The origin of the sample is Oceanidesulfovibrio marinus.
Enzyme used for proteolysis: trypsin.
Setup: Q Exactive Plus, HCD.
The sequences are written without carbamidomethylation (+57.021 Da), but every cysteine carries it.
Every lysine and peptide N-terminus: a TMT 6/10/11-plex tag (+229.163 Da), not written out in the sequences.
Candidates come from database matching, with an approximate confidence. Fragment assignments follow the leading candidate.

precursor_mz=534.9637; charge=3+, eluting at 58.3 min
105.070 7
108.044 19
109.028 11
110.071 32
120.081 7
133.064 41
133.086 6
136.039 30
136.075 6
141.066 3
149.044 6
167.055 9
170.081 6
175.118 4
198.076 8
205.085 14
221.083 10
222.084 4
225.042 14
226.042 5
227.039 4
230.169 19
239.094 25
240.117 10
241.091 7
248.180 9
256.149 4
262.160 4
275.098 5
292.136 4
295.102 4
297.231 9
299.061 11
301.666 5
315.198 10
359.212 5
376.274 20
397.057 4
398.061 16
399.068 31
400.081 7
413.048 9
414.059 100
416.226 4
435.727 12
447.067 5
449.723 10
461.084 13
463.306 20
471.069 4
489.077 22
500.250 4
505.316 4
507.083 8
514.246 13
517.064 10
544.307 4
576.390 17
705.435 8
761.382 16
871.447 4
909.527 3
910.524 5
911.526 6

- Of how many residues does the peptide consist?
  9 residues.

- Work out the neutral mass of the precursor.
  It comes to 1601.869 Da, via (m/z − 1.00728) × 3.

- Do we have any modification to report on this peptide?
  Modifications to report: none.

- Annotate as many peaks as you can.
  y1 +K 376.274
y2 +S 463.306
y3 +L 576.390
y4 +E 705.435
b4 761.382
b5++ +H 449.723
b6++ +E 514.246
imm(H) 110.071
intact tag 230.169

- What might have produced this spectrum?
  MWVDHELSK (firm)

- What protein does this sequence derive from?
  Alkyl hydroperoxide reductase C (DQK91_16965, A0A6P1ZCI2), residues 119 to 127.